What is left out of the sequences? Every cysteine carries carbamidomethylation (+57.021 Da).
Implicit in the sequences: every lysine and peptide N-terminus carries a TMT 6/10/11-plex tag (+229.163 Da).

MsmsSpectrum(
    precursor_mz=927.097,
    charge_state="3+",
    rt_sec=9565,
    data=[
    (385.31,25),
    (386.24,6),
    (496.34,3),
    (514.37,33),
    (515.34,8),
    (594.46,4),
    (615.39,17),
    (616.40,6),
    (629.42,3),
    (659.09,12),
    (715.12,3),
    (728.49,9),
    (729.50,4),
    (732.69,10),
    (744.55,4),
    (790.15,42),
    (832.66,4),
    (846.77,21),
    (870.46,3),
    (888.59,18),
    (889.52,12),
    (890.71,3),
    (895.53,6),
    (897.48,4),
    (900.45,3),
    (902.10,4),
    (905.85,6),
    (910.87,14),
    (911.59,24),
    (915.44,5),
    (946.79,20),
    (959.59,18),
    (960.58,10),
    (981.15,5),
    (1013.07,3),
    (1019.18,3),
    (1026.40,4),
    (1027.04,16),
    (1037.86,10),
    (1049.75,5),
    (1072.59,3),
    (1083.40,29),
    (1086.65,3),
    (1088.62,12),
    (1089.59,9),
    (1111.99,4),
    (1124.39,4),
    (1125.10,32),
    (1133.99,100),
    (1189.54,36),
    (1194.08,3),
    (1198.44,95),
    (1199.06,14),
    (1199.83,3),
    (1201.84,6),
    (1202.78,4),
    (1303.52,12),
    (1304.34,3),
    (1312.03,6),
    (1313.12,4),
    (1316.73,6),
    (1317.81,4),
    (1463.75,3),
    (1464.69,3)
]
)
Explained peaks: 385.31 y3; 386.24 y3 isotope; 514.37 y4 or b2; 594.46 b8(2+); 615.39 y5; 616.40 y5 isotope; 629.42 b3; 659.09 y11(2+) or b9(2+); 728.49 y6; 729.50 y6 isotope; 732.69 y12(2+) or b10(2+); 790.15 b11(2+); 846.77 b12(2+); 870.46 y7-18; 888.59 y7; 889.52 y7 isotope; 902.10 b13-18(2+); 910.87 b13(2+); 946.79 b14(2+); 959.59 y8; 960.58 y8 isotope; 1026.40 b15(2+); 1072.59 b7; 1083.40 b16(2+); 1088.62 y9; 1089.59 y9 isotope; 1133.99 y19(2+) or b17(2+); 1198.44 b18(2+); 1201.84 y10; 1202.78 y10 isotope; 1303.52 b20(2+)
Leading candidate: HM[Oxidation]DSQVEDEFDLEACLTEPLR
Confidence: almost certain, 99%
Mods: oxidation on M2
Chemical formula: C114[13C]4H184N29[15N]O43S2
Explained intensity: 70%
Measured neutral mass: 2778.269 Da
Order taken from the database: H1-D3, S4-E7, E9-D11, T17-E18, P19-L20

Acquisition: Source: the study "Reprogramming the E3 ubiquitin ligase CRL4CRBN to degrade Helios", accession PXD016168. This one is from Homo sapiens. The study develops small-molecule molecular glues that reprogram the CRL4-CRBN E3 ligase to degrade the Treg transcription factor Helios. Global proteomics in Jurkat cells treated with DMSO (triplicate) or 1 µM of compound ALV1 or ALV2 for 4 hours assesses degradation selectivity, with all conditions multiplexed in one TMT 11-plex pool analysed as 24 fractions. Experimental condition: run type: fraction series; strain: Jurkat; material: cells; health: T-cell acute lymphoblastic leukemia cell line; time: 4 hours; tmt channels: vehicle (DMSO) x3, ALV1 1 µM, ALV2 1 µM; fraction: 20. The protein sample was treated with trypsin for digestion. Setup: Orbitrap Fusion Lumos, CID. MS2 resolution: low (0.5 m/z tolerance).